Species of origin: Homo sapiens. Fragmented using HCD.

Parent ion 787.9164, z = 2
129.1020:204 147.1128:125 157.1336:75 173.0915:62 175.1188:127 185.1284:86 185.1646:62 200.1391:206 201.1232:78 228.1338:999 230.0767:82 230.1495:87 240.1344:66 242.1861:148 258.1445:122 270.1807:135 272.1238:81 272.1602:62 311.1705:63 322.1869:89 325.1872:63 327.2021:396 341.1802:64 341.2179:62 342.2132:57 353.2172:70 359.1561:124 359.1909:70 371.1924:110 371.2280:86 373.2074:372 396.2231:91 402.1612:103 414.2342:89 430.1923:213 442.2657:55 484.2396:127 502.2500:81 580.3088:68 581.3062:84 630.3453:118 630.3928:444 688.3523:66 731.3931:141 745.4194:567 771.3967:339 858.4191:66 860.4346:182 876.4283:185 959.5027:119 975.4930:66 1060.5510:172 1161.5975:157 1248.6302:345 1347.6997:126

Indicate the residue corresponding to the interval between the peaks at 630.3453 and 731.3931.
The residue mass of threonine (T) is 101.0477, which matches the gap of 101.0478.

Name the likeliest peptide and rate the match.
[Carbamyl]-AIVSTTVETKEPEK (confident, 99%)

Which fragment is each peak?
147.11  y1
373.21  y3
502.25  y4
630.35  y5
731.39  y6
860.43  y7
959.50  y8
1060.55  y9
1161.60  y10
581.31  y10(2+)
1248.63  y11
1347.70  y12
228.13  b2
327.20  b3
414.23  b4
129.10  y1-H2O
258.14  y2-H2O
484.24  y4-H2O
396.22  b4-H2O
200.14  a2
201.12  int(TV)
230.15  int(TK)
341.18  int(ETK-H2O)
359.19  int(ETK)

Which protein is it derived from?
Rab GDP dissociation inhibitor beta (GDI2, P50395), residues 351 to 364.

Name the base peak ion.
That peak, m/z 228.1338, is b2: the first 2 residues (AI), charge 1+.

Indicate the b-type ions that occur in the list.
b2, b3 and b4.